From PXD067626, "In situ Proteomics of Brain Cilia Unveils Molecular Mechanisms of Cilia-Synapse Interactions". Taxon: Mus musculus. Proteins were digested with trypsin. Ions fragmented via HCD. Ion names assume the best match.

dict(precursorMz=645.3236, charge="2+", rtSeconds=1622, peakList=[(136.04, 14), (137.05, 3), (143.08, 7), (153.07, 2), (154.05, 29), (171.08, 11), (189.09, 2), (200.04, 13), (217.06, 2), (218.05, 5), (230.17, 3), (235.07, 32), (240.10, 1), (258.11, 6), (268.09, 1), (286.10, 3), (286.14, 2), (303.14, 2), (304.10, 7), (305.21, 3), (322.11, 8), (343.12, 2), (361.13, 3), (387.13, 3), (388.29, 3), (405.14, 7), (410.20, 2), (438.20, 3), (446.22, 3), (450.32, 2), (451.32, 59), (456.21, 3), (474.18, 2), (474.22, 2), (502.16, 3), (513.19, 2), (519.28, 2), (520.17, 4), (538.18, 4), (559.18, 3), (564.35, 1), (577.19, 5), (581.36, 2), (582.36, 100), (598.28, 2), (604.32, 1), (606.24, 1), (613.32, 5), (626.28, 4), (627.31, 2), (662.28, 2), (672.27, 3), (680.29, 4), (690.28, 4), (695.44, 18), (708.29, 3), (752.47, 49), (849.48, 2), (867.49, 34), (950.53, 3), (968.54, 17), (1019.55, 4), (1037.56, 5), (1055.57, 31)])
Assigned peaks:
- 451.32: y1 +K(tmtpro)
- 582.36: y2 +M
- 695.44: y3 +L
- 752.47: y4 +G
- 867.49: y5 +D
- 968.54: y6 +T
- 1055.57: y7 +S
- 235.07: b2 +SM(ox)
- 322.11: b3 +S
- 538.18: b5 +TD
- 708.29: b7 +GL
- 564.35: y2-H2O
- 849.48: y5-H2O
- 950.53: y6-H2O
- 1037.56: y7-H2O
- 519.28: y7-H2O^2+
- 171.08: b2-CH4SO
- 217.06: b2-H2O
- 258.11: b3-CH4SO
- 304.10: b3-H2O
- 405.14: b4-H2O
- 474.18: b5-CH4SO
- 520.17: b5-H2O
- 577.19: b6-H2O
- 690.28: b7-H2O
- 680.29: a7
- 613.32: parent-CH4SO^2+
- 189.09: ST internal
- 286.14: DGL internal
- 361.13: STDG internal
- 305.21: cleaved tag
Peptide: SM(ox)STDGLMK(tmtpro)
Probability: 99%
Theoretical neutral mass: 1288.6328 Da | Matched intensity: 77% | Bonds covered: 7 of 8 | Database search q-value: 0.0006 | Residues whose order the peaks leave open: S1-M2